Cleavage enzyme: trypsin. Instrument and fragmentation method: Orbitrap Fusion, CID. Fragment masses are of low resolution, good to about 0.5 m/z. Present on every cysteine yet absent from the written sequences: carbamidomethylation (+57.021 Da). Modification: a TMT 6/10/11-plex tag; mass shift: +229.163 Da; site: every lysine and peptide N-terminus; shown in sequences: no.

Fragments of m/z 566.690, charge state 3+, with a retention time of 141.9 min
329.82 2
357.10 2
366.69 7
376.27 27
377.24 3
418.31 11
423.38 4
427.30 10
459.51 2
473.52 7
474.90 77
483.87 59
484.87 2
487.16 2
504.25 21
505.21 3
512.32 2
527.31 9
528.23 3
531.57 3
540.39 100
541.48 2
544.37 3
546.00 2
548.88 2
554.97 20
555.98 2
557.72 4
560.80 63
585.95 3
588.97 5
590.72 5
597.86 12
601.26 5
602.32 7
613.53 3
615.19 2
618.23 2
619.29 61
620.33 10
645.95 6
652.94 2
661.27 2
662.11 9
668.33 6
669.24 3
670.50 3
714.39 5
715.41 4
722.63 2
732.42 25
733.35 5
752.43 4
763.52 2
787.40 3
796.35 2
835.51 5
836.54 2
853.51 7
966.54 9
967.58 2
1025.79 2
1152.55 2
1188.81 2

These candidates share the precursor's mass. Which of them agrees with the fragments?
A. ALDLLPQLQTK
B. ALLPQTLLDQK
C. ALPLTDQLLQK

Choose B, ALLPQTLLDQK. The counts of b and y ions that match are 2 for A, 12 for B and 3 for C.

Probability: 0.99
Ions assigned: 540.39 = b8++, 474.90 = b7-H2O++, 560.80 = p-H2O+++, 619.29 = y3, 483.87 = b7++, 376.27 = y1, 732.42 = y4, 504.25 = y2, 597.86 = b9++, 418.31 = b6-H2O++, 620.33 = y3 M+1, 427.30 = b6++, 662.11 = b10++, 966.54 = b7, 527.31 = b3, 853.51 = b6, 602.32 = y3-NH3, 366.69 = y4++, 601.26 = y3-H2O, 733.35 = y4 M+1, 714.39 = y4-H2O, 835.51 = b6-H2O, 752.43 = b5, 423.38 = y5++, 377.24 = y1 M+1, 528.23 = b3 M+1, 505.21 = y2 M+1, 967.58 = b7 M+1, 836.54 = b6-H2O M+1